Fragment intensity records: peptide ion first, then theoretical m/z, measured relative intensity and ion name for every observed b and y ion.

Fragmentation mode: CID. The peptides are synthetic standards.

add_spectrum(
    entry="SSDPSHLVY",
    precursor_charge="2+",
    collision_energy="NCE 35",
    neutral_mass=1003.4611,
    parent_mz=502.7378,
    peaks={412.201: (1000, "b8 2+"), 823.394: (900, "b8"), 182.081: (740, "y1"), 715.377: (710, "y6"), 830.404: (430, "y7"), 290.098: (180, "b3"), 394.234: (160, "y3"), 724.326: (150, "b7"), 415.706: (120, "y7 2+"), 175.071: (80, "b2"), 281.150: (80, "y2"), 611.242: (60, "b6"), 358.192: (50, "y6 2+"), 362.667: (30, "b7 2+"), 459.222: (20, "y8 2+"), 474.183: (20, "b5"), 531.293: (20, "y4"), 618.325: (20, "y5")}
)

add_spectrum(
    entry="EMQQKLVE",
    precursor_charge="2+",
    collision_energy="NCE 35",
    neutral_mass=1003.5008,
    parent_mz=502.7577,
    peaks={857.455: (1000, "b7"), 429.231: (919, "b7 2+"), 247.129: (597, "y2"), 148.060: (548, "y1"), 758.387: (452, "b6"), 488.308: (290, "y4"), 372.716: (242, "y6 2+"), 616.366: (242, "y5"), 379.697: (226, "b6 2+"), 744.425: (210, "y6"), 438.236: (81, "y7 2+"), 261.090: (65, "b2"), 360.213: (65, "y3"), 645.302: (65, "b5"), 389.149: (48, "b3"), 517.208: (16, "b4")}
)

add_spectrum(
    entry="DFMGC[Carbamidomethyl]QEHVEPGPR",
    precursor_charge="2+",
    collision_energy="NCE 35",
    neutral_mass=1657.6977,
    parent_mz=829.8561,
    peaks={426.246: (1000, "y4"), 1233.466: (620, "b10"), 772.343: (480, "y13 2+"), 555.289: (370, "y5"), 1104.424: (360, "b9"), 791.416: (300, "y7"), 633.288: (230, "y11 2+"), 654.357: (190, "y6"), 698.808: (160, "y12 2+"), 1005.355: (160, "b8"), 920.458: (130, "y8"), 1048.517: (110, "y9"), 1265.569: (100, "y11"), 604.777: (60, "y10 2+"), 868.296: (60, "b7"), 329.193: (30, "y3"), 611.195: (30, "b5"), 739.254: (30, "b6"), 1208.548: (30, "y10"), 272.172: (20, "y2"), 394.143: (20, "b3"), 451.165: (20, "b4"), 503.181: (20, "b8 2+"), 742.800: (20, "b13 2+"), 1387.541: (20, "b12"), 263.103: (10, "b2"), 460.733: (10, "y8 2+"), 694.274: (10, "b12 2+"), 1330.519: (10, "b11"), 1396.610: (10, "y12")}
)

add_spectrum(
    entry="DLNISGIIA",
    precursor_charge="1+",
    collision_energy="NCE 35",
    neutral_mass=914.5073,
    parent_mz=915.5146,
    peaks={826.467: (1000, "b8"), 713.383: (890, "b7"), 600.299: (80, "b6"), 543.277: (40, "b5"), 456.245: (30, "b4"), 460.277: (30, "y5"), 343.161: (20, "b3")}
)

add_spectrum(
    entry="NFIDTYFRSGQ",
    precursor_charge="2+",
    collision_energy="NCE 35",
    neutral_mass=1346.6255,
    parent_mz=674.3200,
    peaks={973.437: (1000, "y8"), 594.299: (920, "y5"), 1086.521: (570, "y9"), 375.203: (400, "b3"), 757.363: (350, "y6"), 447.231: (330, "y4"), 858.410: (320, "y7"), 1057.510: (310, "b8"), 754.341: (240, "b6"), 262.119: (180, "b2"), 543.764: (160, "y9 2+"), 901.409: (160, "b7"), 591.277: (140, "b5"), 617.299: (110, "y10 2+"), 1201.564: (110, "b10"), 490.230: (100, "b4"), 1144.542: (90, "b9"), 291.130: (80, "y3"), 601.285: (40, "b10 2+"), 429.709: (20, "y7 2+"), 487.222: (20, "y8 2+"), 529.259: (20, "b8 2+"), 572.775: (20, "b9 2+")}
)

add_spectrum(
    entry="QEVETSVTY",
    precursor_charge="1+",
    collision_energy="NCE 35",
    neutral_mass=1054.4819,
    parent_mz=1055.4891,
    peaks={773.368: (1000, "b7"), 874.415: (609, "b8"), 570.277: (406, "y5"), 674.299: (219, "b6"), 486.219: (172, "b4"), 587.267: (172, "b5"), 469.229: (156, "y4"), 699.320: (141, "y6"), 357.177: (94, "b3"), 798.388: (62, "y7")}
)

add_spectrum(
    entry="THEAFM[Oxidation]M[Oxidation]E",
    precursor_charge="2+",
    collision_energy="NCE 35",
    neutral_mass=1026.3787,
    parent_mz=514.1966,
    peaks={733.297: (1000, "b6"), 440.670: (815, "b7 2+"), 295.096: (708, "y2"), 442.131: (492, "y3"), 586.262: (461, "b5"), 880.333: (308, "b7"), 439.194: (231, "b4"), 589.200: (231, "y4"), 367.152: (138, "b6 2+"), 239.114: (123, "b2"), 789.279: (108, "y6"), 368.156: (77, "b3"), 660.237: (46, "y5"), 148.060: (31, "y1")}
)

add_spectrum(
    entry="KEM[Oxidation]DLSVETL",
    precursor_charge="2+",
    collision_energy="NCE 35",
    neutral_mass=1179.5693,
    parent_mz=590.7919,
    peaks={525.245: (1000, "b9 2+"), 948.434: (500, "b8"), 633.291: (350, "b5"), 819.392: (340, "b7"), 548.293: (240, "y5"), 233.150: (230, "y2"), 720.323: (170, "b6"), 1049.482: (150, "b9"), 362.192: (120, "y3"), 461.261: (90, "y4"), 474.721: (80, "b8 2+"), 405.180: (30, "b3"), 520.207: (30, "b4"), 661.377: (20, "y6"), 776.404: (20, "y7")}
)

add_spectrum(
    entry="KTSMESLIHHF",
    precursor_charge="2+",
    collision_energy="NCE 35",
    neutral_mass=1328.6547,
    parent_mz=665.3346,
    peaks={1027.524: (1000, "b9"), 582.795: (990, "b10 2+"), 303.145: (440, "y2"), 890.465: (380, "b8"), 601.287: (320, "y10 2+"), 1100.519: (280, "y9"), 1201.567: (280, "y10"), 440.204: (260, "y3"), 753.404: (230, "y6"), 553.288: (160, "y4"), 882.447: (160, "y7"), 777.381: (150, "b7"), 577.265: (100, "b5"), 1013.487: (100, "y8"), 514.266: (60, "b9 2+"), 550.763: (50, "y9 2+"), 507.247: (40, "y8 2+"), 448.222: (30, "b4"), 230.150: (20, "b2"), 441.727: (20, "y7 2+"), 317.182: (10, "b3")}
)

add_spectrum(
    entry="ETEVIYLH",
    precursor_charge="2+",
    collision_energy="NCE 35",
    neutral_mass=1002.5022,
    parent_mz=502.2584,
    peaks={432.224: (1000, "y3"), 545.308: (790, "y4"), 644.377: (130, "y5"), 269.161: (90, "y2"), 459.209: (80, "b4"), 773.419: (70, "y6"), 437.737: (50, "y7 2+"), 572.293: (40, "b5"), 387.213: (30, "y6 2+"), 156.077: (20, "y1"), 231.098: (20, "b2"), 360.140: (20, "b3")}
)

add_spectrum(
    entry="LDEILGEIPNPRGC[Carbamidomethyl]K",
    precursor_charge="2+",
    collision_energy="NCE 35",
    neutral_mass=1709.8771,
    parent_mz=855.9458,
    peaks={828.414: (1000, "y7"), 1127.563: (410, "y10"), 741.890: (390, "y13 2+"), 941.499: (280, "y8"), 770.393: (180, "b7"), 782.893: (180, "b14 2+"), 617.319: (140, "y5"), 1240.647: (120, "y11"), 358.161: (110, "b3"), 471.245: (110, "b4"), 883.477: (110, "b8"), 1070.541: (80, "y9"), 677.369: (70, "y12 2+"), 620.827: (50, "y11 2+"), 584.329: (40, "b5"), 731.362: (40, "y6"), 799.404: (30, "y14 2+"), 1094.573: (30, "b10"), 564.285: (20, "y10 2+"), 641.350: (20, "b6"), 1347.727: (20, "b12")}
)

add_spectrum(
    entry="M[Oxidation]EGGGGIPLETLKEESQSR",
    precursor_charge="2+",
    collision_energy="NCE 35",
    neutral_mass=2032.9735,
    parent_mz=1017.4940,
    peaks={1416.733: (1000, "y12"), 879.455: (236, "y17 2+"), 976.506: (181, "y8"), 1077.553: (153, "y9"), 735.327: (139, "y6"), 708.870: (111, "y12 2+"), 863.422: (111, "y7"), 606.284: (83, "y5"), 477.242: (69, "y4"), 1206.596: (69, "y10"), 618.255: (56, "b7"), 850.944: (42, "y16 2+"), 1557.746: (42, "b15"), 822.893: (28, "b16 2+"), 957.435: (28, "b10"), 1319.680: (28, "y11"), 1428.704: (28, "b14"), 505.171: (14, "b6"), 793.923: (14, "y14 2+"), 943.976: (14, "y18 2+"), 1171.566: (14, "b12"), 1299.661: (14, "b13"), 1529.817: (14, "y13")}
)